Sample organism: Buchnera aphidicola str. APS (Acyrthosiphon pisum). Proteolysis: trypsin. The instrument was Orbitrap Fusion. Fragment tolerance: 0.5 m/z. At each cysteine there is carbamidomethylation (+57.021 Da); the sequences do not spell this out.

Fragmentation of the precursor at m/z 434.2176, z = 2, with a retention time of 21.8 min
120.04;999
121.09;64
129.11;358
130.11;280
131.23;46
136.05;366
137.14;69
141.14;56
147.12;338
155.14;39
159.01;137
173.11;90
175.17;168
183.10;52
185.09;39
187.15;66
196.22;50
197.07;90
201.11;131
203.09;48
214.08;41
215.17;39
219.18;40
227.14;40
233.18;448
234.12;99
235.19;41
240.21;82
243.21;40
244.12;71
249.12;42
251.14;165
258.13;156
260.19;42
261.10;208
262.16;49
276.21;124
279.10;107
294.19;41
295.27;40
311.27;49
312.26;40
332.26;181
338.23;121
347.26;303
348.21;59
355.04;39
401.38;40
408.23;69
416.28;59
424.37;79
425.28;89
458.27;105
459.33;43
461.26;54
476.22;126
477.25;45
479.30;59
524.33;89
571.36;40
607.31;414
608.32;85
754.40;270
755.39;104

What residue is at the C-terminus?
Lysine, written K.

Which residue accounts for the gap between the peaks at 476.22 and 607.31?
The difference is 131.09, which corresponds to methionine (M), residue mass 131.04.

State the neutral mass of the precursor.
In daltons, 866.421, from (m/z − 1.00728) × 2.

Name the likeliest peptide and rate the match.
LFMEAEK, 0.99

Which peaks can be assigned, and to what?
F immonium: 120.04
a2: 233.18
y5: 607.31
y1-H2O: 129.11
y1: 147.12
y3: 347.26
y6: 754.40
b2: 261.10
y2-H2O: 258.13
y4: 476.22
y2: 276.21
y4-H2O: 458.27
y6 13C: 755.39
precursor-H2O 2+: 425.28
y5 13C: 608.32
y4 13C: 477.25
b2-H2O: 243.21

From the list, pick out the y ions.
y1, y2, y3, y4, y5 and y6.

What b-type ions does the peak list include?
b2.

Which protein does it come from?
UPF0114 protein in repA1-repA2 intergenic region (BUpL02, Q9ZEZ0), residues 124 to 130.

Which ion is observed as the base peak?
The signal at m/z 120.04 corresponds to F immonium, namely the immonium ion of phenylalanine.